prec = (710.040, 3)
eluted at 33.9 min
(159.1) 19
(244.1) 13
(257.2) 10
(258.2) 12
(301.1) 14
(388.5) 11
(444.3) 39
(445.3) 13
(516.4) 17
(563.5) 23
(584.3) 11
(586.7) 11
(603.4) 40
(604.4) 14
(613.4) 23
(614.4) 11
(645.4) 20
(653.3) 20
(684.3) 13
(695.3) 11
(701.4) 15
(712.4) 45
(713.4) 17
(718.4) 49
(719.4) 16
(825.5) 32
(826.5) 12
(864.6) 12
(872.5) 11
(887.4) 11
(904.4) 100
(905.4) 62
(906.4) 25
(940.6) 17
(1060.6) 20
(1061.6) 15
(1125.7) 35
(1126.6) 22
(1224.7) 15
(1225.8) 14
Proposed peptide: KALDQGVIDQGVWDSAGLQK
Confidence: near certain, 99%
Molecular formula: C93H150N26O31
Theoretical neutral mass: 2127.0960 Da
Bonds covered: 11 of 19
Order not shown by the fragments: K1-G6, G17-K20
Fragment annotation: imm W = 159.1 | y2-H2O = 257.2 | y2-NH3 = 258.2 | y4 = 445.3 | y5 = 516.4 | b11^2+ = 563.5 | y6 = 603.4 | y6 M+1 = 604.4 | b6 = 613.4 | b6 M+1 = 614.4 | y7-NH3 = 701.4 | b7 = 712.4 | b7 M+1 = 713.4 | y7 = 718.4 | y7 M+1 = 719.4 | b8 = 825.5 | b8 M+1 = 826.5 | y8-NH3 = 887.4 | y8 = 904.4 | y8 M+1 = 905.4 | b9 = 940.6 | y10 = 1060.6 | y10 M+1 = 1061.6 | b11 = 1125.7 | b11 M+1 = 1126.6 | b12 = 1224.7 | b12 M+1 = 1225.8

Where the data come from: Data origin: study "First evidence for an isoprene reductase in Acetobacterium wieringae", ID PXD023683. The sample: organism: enrichment culture (Acetobacterium wieringae and Comamonas sp.); material: cells; medium: H2/bicarbonate minimal medium; treatment: no isoprene; time: 10 days. The enzyme used for digestion was trypsin. How were the spectra acquired? On Orbitrap Fusion Lumos, using HCD. Fragments were measured at unit resolution, so match them within 0.5 m/z.